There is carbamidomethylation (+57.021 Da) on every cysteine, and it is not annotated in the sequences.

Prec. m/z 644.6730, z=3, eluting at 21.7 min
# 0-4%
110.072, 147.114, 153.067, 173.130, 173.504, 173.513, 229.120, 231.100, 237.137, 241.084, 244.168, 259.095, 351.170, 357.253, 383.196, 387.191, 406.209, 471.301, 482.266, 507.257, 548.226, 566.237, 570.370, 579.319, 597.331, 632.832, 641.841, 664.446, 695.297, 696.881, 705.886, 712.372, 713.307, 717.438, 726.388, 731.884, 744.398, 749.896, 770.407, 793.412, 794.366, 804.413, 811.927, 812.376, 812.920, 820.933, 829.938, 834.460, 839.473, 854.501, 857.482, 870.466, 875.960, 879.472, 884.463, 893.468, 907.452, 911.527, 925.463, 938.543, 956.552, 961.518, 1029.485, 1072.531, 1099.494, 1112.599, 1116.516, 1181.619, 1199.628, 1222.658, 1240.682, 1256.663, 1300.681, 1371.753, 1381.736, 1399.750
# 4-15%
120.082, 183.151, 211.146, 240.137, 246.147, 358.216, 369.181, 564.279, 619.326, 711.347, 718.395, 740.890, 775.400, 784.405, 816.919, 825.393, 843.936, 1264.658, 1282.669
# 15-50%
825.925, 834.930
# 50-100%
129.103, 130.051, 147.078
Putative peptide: EEKPLFLVFHGGSGSTVQ
Probability: 0.99
Modifications: none
Share of listed intensity explained: 54%
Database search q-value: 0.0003
Species: Saccharomyces cerevisiae
Specificity: one end was not made by the enzyme
Stretches of unproven order: P4-L5, F9-H10, G11-G14
Labelled peaks: H immonium (110.072), F immonium (120.082), y1-NH3 (130.051), y1 (147.078), int PL-CO (183.151), int PL (211.146), y2-NH3 (229.120), a2 (231.100), b2-H2O (241.084), y2 (246.147), b2 (259.095), int PLF (358.216), b3-H2O (369.181), b3 (387.191), int PLFL (471.301), int PLFLV (570.370), b5-H2O (579.319), b5 (597.331), b13-H2O++ (712.372), int PLFLVF (717.438), b6-H2O (726.388), b14-H2O++ (740.890), b6 (744.398), b14++ (749.896), b15-H2O++ (784.405), b15++ (793.412), b16-H2O++ (834.930), b7-H2O (839.473), b16++ (843.936), b7 (857.482), b17-H2O++ (884.463), b17++ (893.468), b8-H2O (938.543), b8 (956.552), b10 (1240.682)

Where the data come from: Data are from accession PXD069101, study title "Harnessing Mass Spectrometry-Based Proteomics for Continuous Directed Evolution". Sample species: Saccharomyces cerevisiae. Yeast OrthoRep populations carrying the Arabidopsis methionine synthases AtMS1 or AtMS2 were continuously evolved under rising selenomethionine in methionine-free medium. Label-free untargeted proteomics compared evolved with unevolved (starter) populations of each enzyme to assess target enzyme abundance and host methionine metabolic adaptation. Recorded for this sample: method: nano C18 LC, Orbitrap Fusion DDA, label-free. Protease: trypsin. The spectra were recorded with HCD fragmentation.